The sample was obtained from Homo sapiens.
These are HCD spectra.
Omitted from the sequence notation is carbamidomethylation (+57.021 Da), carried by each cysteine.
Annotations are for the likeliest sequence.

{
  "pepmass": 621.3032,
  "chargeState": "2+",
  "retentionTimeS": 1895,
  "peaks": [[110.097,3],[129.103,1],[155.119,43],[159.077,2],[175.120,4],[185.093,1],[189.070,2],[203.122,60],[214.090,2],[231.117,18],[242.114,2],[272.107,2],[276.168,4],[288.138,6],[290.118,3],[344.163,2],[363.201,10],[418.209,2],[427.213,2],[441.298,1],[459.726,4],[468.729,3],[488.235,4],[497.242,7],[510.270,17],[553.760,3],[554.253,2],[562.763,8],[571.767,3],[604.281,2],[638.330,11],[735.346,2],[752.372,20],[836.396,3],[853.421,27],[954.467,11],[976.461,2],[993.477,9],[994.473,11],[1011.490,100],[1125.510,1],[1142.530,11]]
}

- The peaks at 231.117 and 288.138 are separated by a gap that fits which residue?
  Here the gap is 57.021, a match for glycine (G) with its residue mass of 57.021.

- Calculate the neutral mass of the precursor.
  1240.592 Da; that is (m/z − 1.00728) times 2.

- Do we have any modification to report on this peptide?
  Modifications to report: none.

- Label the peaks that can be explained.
  * 175.120 = y1 +R
* 276.168 = y2 +T
* 363.201 = y3 +S
* 510.270 = y4 +F
* 638.330 = y5 +Q
* 752.372 = y6 +N
* 853.421 = y7 +T
* 427.213 = y7^2
* 954.467 = y8 +T
* 1011.490 = y9 +G
* 1142.530 = y10 +M
* 571.767 = y10^2
* 231.117 = b2 +VM
* 288.138 = b3 +G
* 604.281 = b6 +TTN
* 735.346 = y6-17
* 836.396 = y7-17
* 418.209 = y7-18^2
* 468.729 = y8-18^2
* 993.477 = y9-18
* 994.473 = y9-17
* 497.242 = y9-18^2
* 1125.510 = y10-17
* 562.763 = y10-18^2
* 203.122 = a2
* 159.077 = GT internal
* 189.070 = MG internal
* 272.107 = MGT-18 internal
* 290.118 = MGT internal

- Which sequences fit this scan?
  VMGTTNQFSTR
ID confidence: 0.99

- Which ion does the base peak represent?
  The peak at m/z 1011.490 comes from y9, that is, the last 9 residues (GTTNQFSTR), charge 1+.